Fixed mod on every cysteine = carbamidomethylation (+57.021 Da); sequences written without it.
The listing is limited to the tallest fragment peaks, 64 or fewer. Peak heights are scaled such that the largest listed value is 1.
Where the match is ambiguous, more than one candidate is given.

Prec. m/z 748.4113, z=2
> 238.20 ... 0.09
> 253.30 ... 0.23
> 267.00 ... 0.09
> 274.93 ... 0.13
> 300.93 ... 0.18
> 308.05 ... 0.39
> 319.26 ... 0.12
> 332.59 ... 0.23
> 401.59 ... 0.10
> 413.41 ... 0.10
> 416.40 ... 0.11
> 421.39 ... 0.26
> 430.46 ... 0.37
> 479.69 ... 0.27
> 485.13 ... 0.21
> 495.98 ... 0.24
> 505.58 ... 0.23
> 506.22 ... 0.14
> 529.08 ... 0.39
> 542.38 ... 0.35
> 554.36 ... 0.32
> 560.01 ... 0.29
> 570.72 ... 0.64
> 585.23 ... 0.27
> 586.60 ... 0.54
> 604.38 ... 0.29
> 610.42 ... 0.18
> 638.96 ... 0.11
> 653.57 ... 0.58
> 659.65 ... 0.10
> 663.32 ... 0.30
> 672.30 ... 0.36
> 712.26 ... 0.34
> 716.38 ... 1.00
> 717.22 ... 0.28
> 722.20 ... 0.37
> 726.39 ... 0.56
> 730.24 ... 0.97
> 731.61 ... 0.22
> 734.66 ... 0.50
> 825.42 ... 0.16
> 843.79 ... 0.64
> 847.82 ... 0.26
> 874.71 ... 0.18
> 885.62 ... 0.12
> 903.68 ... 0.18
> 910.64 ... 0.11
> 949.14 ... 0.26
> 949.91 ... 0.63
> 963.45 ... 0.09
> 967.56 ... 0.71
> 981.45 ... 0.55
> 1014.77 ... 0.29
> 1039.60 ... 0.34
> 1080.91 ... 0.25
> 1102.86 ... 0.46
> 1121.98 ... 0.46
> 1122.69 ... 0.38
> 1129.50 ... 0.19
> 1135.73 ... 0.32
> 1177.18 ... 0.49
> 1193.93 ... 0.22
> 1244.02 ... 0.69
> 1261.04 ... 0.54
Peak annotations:
y3 319.26
y7 653.57
y10 910.64
y11 967.56
y12 1080.91
y13 1193.93
b3 416.40
b5 586.60
b8 843.79
b11 1014.77
Call: (+26)-YLILGSAVGGGYTAK
Probability: 90%
Modified residues: an acetaldehyde adduct on the N-terminus
Calculated monoisotopic mass: 1494.8082 Da
Error: -0.1 ppm
Matched intensity: 17%
Bonds covered: 7 of 14
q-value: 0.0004

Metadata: The sample analysed here came from Homo sapiens. Recorded for this sample: strain: MCF-7; material: cells; extract: immunoprecipitate, in-gel trypsin digest. Proteolytic enzyme: trypsin. The fragment scans are low resolution (about ±0.5 m/z).